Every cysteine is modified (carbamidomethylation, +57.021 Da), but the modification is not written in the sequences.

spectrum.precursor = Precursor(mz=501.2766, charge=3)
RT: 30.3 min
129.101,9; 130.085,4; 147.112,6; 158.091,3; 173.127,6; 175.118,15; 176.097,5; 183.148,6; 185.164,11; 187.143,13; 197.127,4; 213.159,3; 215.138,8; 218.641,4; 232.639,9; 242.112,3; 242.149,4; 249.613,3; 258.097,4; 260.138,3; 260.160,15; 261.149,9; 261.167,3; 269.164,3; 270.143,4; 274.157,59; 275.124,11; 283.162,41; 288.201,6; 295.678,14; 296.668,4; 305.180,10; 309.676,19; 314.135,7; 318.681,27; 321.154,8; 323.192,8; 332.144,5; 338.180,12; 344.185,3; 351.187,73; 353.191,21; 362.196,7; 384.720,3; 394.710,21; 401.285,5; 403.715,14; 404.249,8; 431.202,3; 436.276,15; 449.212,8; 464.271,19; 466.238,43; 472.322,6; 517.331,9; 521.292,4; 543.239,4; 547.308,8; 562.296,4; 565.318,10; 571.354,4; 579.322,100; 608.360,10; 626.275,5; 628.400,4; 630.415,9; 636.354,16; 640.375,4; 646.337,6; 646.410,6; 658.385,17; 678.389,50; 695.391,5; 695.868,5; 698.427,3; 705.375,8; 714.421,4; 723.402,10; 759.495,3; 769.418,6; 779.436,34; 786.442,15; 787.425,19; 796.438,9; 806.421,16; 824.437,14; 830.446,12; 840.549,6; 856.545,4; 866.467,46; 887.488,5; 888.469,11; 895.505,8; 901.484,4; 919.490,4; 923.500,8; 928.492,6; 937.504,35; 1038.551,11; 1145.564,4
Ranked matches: {"RGHLTASTVIQYR": "99%"}
Mass error: -5.4 ppm | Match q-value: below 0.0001 | Neutral mass: 1500.808 Da | Order not fixed by the main ion series: R1-H3
Identified fragments: 158.09 y1-NH3; 175.12 y1; 176.10 b3++; 185.16 internal-VI-CO; 187.14 internal-LT-CO; 197.13 internal-LT-H2O; 213.16 internal-VI; 215.14 internal-LT; 232.64 b4++; 242.15 internal-IQ; 274.16 b5-H2O++; 283.16 b5++; 309.68 b6-H2O++; 318.68 b6++; 321.15 y2-NH3; 323.19 a3; 338.18 y2; 351.19 b3; 353.19 b7-H2O++; 362.20 b7++; 403.72 b8-H2O++; 436.28 a4; 449.21 y3-NH3; 464.27 b4; 466.24 y3; 547.31 b5-H2O; 562.30 y4-NH3; 565.32 b5; 579.32 y4; 608.36 a6; 636.35 b6; 678.39 y5; 705.38 b7-H2O; 779.44 y6; 796.44 a8; 806.42 b8-H2O; 824.44 b8; 866.47 y7; 895.51 a9; 919.49 y8-H2O; 923.50 b9; 937.50 y8; 1038.55 y9

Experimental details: Digestion protease: trypsin. Spectra from Orbitrap Fusion Lumos, fragmentation method HCD.